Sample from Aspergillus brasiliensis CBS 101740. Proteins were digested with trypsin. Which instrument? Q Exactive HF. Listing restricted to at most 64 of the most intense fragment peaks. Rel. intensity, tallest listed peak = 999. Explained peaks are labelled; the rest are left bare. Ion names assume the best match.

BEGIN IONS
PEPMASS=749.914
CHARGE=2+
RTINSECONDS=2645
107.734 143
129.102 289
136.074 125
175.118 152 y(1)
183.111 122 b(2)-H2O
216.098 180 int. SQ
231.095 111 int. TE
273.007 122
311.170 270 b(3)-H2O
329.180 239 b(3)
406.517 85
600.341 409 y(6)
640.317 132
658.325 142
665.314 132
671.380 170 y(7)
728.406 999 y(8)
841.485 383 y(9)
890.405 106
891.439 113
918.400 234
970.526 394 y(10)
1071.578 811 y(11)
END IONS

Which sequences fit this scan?
ISQVTEIGAPASGLR (almost certain, 99%)

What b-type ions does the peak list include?
b3.

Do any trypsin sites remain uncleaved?
None.